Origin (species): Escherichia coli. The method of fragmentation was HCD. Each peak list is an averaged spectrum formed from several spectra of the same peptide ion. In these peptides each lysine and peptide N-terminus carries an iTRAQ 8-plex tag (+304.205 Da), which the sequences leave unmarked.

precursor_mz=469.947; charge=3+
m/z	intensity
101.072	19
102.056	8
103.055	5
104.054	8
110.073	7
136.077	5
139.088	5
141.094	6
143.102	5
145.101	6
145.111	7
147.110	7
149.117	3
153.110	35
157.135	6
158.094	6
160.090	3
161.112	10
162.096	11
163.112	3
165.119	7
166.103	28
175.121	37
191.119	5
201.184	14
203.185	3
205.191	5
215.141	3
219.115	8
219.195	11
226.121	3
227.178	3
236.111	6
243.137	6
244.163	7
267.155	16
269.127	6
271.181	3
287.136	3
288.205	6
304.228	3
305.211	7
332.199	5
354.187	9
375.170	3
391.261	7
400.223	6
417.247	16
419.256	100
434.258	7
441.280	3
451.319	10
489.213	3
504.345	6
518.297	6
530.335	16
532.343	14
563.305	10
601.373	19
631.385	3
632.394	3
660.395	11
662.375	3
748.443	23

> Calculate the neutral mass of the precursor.
Neutral mass: 1406.819 Da; formula: (m/z − 1.00728) × 3.

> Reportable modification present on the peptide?
No modifications to list.

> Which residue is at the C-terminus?
R = arginine.

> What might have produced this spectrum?
#1 NIQFAILER 0.99

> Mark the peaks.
{"imm Q": 101.072, "imm E": 102.056, "y1-NH3+": 158.094, "y1+": 175.121, "int. FA-CO": 191.119, "int. LE-CO": 215.141, "int. FA": 219.115, "int. IL": 227.178, "int. LE": 243.137, "y2-NH3+": 287.136, "cleaved tag": 305.211, "int. FAI": 332.199, "a1+": 391.261, "y3-NH3+": 400.223, "y3+": 417.247, "b1+": 419.256, "a2+": 504.345, "y4+": 530.335, "b2+": 532.343, "y5+": 601.373, "b3+": 660.395, "y6+": 748.443}

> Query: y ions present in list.
y1, y3, y4, y5 and y6.